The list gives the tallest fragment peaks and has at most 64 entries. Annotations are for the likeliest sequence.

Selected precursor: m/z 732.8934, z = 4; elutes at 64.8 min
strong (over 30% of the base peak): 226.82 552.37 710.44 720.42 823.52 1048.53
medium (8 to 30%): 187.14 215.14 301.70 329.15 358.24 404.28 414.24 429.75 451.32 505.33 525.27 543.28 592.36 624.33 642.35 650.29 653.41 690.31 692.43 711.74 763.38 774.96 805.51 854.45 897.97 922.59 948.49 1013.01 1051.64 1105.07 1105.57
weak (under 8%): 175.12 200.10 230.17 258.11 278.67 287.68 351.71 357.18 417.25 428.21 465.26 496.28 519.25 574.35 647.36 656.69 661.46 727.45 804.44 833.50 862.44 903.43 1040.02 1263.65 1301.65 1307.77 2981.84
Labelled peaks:
- y1, 175.12
- y4, 519.25
- y5, 650.29
- y6, 763.38
- y7, 862.44
- y11, 1301.65
- y14++, 854.45
- y15++, 897.97
- y16++, 948.49
- y17++, 1013.01
- y18++, 1048.53
- y19++, 1105.07
- b1, 404.28
- b2, 505.33
- b3, 592.36
- b4, 720.42
- b5, 833.50
- b15+++, 656.69
- y18-NH3++, 1040.02
- b3-H2O, 574.35
- a4, 692.43
- a5, 805.51
- y19++ isotope, 1105.57
Match: [+304.2071]-VTSQIAETSHLRPNEVVIMTNER (prob. 0.99)
PTMs: a TMTpro tag on the N-terminus; Chemical formula: C118[13C]7H211N35[15N]2O41S; Intensity explained: 36%; Bond coverage: 16 of 22; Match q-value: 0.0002; Source protein: Dipeptidyl anminopeptidase (Bd2519, Q6MK90); Residues: 136-158; Organism: Bdellovibrio bacteriovorus

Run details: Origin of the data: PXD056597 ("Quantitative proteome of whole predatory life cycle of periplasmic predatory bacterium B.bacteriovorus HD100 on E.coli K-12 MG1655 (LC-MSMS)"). Origin (species): Bdellovibrio bacteriovorus HD100. Experimental condition: strain: HD100 and K-12 MG1655; material: cell pellet; genotype: wild type; medium: Ca/HEPES buffer. The proteins were cleaved with trypsin. Acquired on Orbitrap Fusion Lumos.